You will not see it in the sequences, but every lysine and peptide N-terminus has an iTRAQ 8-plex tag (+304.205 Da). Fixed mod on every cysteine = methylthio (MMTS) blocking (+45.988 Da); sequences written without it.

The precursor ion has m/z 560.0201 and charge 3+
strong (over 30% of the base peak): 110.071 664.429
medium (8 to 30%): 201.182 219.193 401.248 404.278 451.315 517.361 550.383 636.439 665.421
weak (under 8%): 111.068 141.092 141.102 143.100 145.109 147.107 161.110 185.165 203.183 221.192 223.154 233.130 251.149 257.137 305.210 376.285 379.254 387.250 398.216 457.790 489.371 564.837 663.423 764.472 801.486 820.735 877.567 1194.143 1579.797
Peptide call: VLFHLVDVK
Estimated confidence: 99%
Modified residues: only the fixed ones | Formula: C66[13C]14H132N18[15N]2O18 | Monoisotopic mass: 1677.0439 Da | Mass error: -3.2 ppm | Intensity explained: 74% | Bonds covered: 7 of 8 | Taxon: Trichinella pseudospiralis | Neutral mass: 1677.038 Da | Order not shown by the fragments: V6-D7
Labelled peaks: 451.315 is y1, 550.383 is y2, 764.472 is y4, 877.567 is y5, 404.278 is b1, 517.361 is b2, 664.429 is b3, 801.486 is b4, 401.248 is b4++, 457.790 is b5++, 564.837 is b7++, 376.285 is a1, 489.371 is a2, 636.439 is a3, 223.154 is int HL-CO, 251.149 is int HL, 398.216 is int LFH, 110.071 is Imm-H, 305.210 is cleaved tag

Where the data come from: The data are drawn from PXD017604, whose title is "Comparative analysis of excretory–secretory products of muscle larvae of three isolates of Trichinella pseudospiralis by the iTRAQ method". Species of origin: Trichinella pseudospiralis. Sample conditions: material: excretory-secretory products of muscle larvae; time: muscle larva stage; isolates mixed: USA, Australia, Russia (2 channels each). Proteins were proteolysed with trypsin. The measurements were made on Q Exactive.